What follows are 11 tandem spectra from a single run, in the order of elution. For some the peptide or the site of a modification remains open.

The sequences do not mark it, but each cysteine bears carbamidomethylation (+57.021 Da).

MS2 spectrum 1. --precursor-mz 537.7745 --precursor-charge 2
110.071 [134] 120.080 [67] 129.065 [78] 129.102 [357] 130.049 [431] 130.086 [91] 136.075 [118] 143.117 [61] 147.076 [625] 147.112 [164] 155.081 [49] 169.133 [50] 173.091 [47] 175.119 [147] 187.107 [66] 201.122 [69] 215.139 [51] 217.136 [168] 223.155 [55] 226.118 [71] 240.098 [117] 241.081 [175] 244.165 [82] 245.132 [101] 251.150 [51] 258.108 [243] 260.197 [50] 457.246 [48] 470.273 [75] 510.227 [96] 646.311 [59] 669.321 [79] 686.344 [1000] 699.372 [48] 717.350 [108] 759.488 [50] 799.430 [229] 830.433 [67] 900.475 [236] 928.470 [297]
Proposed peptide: RLAETDIEQ (leaning, 80%)
Neutral mass: 1073.534 Da
What each peak is:
686.344 → b6
147.076 → y1
130.049 → y1-NH3
928.470 → b8
258.108 → y2-H2O
900.475 → a8
799.430 → b7
669.321 → b6-NH3
129.065 → y1-H2O
470.273 → b4

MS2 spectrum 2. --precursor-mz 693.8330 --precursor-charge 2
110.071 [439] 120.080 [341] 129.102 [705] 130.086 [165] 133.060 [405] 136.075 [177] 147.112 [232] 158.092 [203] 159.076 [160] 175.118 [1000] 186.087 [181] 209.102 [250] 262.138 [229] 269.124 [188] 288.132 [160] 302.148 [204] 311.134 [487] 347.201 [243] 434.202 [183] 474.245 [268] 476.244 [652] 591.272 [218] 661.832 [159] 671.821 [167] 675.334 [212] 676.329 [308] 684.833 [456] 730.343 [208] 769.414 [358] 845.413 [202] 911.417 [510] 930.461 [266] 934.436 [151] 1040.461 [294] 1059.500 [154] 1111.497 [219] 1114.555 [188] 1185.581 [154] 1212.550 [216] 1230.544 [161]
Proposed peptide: unknown
Neutral mass: 1385.651 Da

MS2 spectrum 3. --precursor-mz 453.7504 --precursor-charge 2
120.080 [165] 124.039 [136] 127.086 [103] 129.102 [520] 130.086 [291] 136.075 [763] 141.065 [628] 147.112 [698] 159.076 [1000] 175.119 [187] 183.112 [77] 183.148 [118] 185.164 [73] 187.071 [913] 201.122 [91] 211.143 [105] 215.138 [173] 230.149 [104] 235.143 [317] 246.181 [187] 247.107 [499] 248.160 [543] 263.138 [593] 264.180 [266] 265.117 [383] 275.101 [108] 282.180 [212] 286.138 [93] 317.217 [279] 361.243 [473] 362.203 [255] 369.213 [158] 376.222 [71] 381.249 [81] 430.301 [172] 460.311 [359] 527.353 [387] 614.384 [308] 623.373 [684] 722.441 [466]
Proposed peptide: EYSPLAVK (fairly confident, 95%)
Modified residues: none
Monoisotopic mass: 905.4858 Da
Error: +0.5 ppm
Explained intensity: 37%
Cleavages seen: 6 of 7
Neutral mass: 905.486 Da
What each peak is:
136.075 → imm Y
147.112 → y1
129.102 → y1-H2O
527.353 → y5
265.117 → a2
614.384 → y6
130.086 → y1-NH3
317.217 → y3
264.180 → y5²⁺
282.180 → int PLA
246.181 → y2
430.301 → y4
369.213 → int SPLA
275.101 → b2-H2O
381.249 → int PLAV

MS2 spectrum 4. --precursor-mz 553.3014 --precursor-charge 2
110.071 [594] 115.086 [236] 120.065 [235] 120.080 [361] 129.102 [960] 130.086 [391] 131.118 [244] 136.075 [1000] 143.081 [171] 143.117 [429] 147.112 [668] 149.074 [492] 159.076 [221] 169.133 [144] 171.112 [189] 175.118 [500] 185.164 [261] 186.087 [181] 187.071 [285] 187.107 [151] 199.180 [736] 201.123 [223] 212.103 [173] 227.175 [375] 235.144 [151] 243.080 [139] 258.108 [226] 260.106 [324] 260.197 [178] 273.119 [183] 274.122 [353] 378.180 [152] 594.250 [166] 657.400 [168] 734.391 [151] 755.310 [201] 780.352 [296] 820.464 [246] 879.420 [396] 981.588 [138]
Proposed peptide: LIVSVSEACK (fairly confident, 90%)
Modified residues: only the fixed ones
Monoisotopic mass: 1104.5849 Da
Error: +3.0 ppm
Explained intensity: 33%
Cleavages seen: 5 of 9
Neutral mass: 1104.588 Da
What each peak is:
129.102 → y1-H2O
199.180 → a2
147.112 → y1
879.420 → y8
130.086 → y1-NH3
227.175 → b2
780.352 → y7
594.250 → y5
378.180 → y3

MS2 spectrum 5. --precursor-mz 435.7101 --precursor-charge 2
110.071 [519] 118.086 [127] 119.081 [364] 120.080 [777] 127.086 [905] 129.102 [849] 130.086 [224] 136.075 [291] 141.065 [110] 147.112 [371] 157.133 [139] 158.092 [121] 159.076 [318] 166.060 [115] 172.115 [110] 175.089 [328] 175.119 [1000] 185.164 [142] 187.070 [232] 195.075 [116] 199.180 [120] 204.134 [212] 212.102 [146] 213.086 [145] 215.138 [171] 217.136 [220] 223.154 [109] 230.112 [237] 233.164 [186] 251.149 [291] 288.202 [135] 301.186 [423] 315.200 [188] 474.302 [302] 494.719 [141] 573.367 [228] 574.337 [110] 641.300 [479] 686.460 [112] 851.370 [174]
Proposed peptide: no peptide assigned
Neutral mass: 869.406 Da

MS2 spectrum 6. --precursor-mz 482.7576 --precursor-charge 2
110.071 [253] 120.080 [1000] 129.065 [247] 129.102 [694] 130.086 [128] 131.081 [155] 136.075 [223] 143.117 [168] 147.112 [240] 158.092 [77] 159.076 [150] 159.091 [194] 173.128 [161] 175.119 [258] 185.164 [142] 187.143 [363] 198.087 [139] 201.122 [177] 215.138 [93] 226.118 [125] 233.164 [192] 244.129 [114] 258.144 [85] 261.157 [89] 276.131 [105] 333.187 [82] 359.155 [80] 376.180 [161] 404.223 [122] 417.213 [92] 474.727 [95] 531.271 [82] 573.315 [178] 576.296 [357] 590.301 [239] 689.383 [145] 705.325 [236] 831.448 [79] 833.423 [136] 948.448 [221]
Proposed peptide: GAFISINDK (fairly confident, 90%)
Modified residues: none
Monoisotopic mass: 963.5025 Da
Error: -2.0 ppm
Explained intensity: 42%
Cleavages seen: 5 of 8
Neutral mass: 963.501 Da
What each peak is:
120.080 → imm F
129.102 → y1-H2O
576.296 → y5
129.065 → b2
147.112 → y1
376.180 → y3
689.383 → y6
130.086 → y1-NH3
244.129 → y2-H2O
276.131 → b3
359.155 → y3-NH3
Likely also present: GASAVIDKDWASAR (3+), giving y1 175.119, y3 333.187, y4 404.223, y5 590.301, y6 705.325, y7 833.423, y8 948.448

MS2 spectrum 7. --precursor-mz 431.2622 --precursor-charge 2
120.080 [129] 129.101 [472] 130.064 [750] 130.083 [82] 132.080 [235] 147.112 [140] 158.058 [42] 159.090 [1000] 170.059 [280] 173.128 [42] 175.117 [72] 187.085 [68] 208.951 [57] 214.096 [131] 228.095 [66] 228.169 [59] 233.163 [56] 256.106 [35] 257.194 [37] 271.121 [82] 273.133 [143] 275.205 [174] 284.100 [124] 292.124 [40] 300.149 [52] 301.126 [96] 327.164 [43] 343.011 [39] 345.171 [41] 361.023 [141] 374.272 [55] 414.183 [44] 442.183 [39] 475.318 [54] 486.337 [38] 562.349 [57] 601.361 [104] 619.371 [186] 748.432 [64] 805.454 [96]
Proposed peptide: none found
Neutral mass: 860.510 Da

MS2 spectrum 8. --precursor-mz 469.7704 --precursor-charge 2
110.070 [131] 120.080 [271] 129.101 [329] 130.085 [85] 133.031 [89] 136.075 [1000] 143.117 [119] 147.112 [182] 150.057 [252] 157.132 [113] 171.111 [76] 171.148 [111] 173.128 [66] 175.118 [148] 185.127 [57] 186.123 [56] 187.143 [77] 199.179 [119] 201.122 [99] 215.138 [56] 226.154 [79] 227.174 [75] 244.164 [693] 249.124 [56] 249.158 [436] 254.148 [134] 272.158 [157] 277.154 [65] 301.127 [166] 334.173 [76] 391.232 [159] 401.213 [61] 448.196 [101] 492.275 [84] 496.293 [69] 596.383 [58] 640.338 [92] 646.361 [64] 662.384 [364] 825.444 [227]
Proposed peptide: IYGITFPK (tentative, 50%); alternatively LYGITFPK (tentative, 50%)
I/L variants: identical fragment masses.
Neutral mass: 937.526 Da
What each peak is for the first candidate:
136.075 → imm Y
244.164 → y2
249.158 → a2
662.384 → y6
129.101 → y1-H2O
120.080 → imm F
825.444 → y7
147.112 → y1
391.232 → y3
272.158 → int GIT
254.148 → int GIT-H2O
143.117 → int GI-CO
130.085 → y1-NH3
492.275 → y4
226.154 → y2-H2O
187.143 → int IT-CO
334.173 → b3
171.111 → int GI
277.154 → b2
249.124 → int TF
215.138 → int IT

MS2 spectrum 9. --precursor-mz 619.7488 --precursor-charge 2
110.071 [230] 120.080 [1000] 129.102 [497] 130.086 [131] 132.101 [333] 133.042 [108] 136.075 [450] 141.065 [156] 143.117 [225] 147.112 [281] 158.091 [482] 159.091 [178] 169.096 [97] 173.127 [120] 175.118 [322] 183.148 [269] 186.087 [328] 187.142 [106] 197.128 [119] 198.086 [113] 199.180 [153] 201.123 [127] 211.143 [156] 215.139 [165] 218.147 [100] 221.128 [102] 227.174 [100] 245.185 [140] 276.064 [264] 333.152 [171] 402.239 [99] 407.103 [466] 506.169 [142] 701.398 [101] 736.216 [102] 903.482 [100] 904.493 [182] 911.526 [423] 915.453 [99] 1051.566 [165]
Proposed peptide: CDMVDDEELL (fairly confident, 90%)
Modified residues: only the fixed ones
Monoisotopic mass: 1237.4843 Da
Error: -1.0 ppm
Explained intensity: 19%
Cleavages seen: 6 of 9
Neutral mass: 1237.483 Da
What each peak is:
407.103 → b3
132.101 → y1
276.064 → b2
506.169 → b4
245.185 → y2
133.042 → a1
736.216 → b6
227.174 → y2-H2O

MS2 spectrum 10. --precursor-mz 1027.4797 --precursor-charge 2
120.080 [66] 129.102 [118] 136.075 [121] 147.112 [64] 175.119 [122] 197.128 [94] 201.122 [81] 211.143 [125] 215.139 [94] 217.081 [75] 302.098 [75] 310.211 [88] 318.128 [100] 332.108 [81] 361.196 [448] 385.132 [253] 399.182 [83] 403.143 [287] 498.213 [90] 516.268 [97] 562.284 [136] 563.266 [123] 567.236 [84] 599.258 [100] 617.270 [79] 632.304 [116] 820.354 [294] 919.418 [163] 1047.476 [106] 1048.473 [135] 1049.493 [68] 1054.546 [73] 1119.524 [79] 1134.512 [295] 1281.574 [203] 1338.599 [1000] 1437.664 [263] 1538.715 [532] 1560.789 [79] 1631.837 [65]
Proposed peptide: unknown
Neutral mass: 2052.945 Da

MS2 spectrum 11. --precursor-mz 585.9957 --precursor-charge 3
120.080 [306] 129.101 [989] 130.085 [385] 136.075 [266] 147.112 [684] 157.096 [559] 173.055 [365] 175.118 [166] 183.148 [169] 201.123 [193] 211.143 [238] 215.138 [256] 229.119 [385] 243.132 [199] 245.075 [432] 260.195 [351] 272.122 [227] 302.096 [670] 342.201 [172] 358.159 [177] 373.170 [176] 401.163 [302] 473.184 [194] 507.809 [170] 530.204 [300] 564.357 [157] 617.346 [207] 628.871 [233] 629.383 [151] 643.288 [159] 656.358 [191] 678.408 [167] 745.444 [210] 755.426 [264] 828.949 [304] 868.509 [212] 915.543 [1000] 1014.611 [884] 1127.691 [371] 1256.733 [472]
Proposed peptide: VATIDEIREQLDIIK (tentative, 60%)
Neutral mass: 1754.965 Da
What each peak is:
1014.611 → y8
147.112 → y1
1256.733 → y10
130.085 → y1-NH3
1127.691 → y9
260.195 → y2
828.949 → y14²⁺
628.871 → y10²⁺
507.809 → y8²⁺
564.357 → y9²⁺

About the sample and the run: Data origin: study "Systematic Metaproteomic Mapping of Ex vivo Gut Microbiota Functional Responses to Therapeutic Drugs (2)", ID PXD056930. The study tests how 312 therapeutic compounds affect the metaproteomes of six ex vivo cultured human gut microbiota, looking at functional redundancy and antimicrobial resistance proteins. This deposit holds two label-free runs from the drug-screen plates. Digest: trypsin. Spectra were acquired by HCD fragmentation; the instrument was Orbitrap Exploris 480.